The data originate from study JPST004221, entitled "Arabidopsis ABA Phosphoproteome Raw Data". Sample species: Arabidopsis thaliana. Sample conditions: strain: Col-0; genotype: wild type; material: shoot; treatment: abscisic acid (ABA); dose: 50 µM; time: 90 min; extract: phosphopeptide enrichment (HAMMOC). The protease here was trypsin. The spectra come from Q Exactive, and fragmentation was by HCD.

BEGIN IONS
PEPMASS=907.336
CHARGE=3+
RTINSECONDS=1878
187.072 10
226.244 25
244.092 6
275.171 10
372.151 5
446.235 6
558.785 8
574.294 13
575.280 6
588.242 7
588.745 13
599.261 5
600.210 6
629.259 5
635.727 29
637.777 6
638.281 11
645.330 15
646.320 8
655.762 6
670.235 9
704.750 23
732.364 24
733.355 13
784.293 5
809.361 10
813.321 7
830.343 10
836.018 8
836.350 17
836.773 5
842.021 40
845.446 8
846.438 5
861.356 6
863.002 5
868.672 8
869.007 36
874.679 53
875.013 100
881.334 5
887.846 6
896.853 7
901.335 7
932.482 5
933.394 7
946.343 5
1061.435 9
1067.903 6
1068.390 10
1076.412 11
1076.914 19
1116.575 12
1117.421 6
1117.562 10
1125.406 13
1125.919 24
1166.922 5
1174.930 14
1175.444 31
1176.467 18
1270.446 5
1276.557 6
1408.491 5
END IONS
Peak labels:
275.171,y3
446.235,y5
574.294,y7
645.330,y8
732.364,y9
845.446,y10
932.482,y11
558.785,y13++
1174.930,y23++
187.072,b2
244.092,b3
372.151,b5
600.210,b12++
1270.446,b13
635.727,b13++
670.235,b14-H3PO4++
1117.421,b24-H3PO4++
874.679,prec-H3PO4+++
901.335,prec-H2O+++
875.013,prec-H3PO4+++ iso1
Interpretation: GEGGAAADHHS[+79.9663]EAS[+79.9663]S[+79.9663]PSSLSAGAGNGAK
Match confidence: 90%
Other contenders: -
PTMs: phosphorylation on S11, phosphorylation on S14 and phosphorylation on S15; Chemical formula: C98H157N34O51P3; Matched intensity: 41%; Backbone bonds with an ion: 13 of 27; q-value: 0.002; Protein match: Regulator of nonsense transcripts 1 homolog (UPF1, Q9FJR0); Residues: 62-89; Organism: Arabidopsis thaliana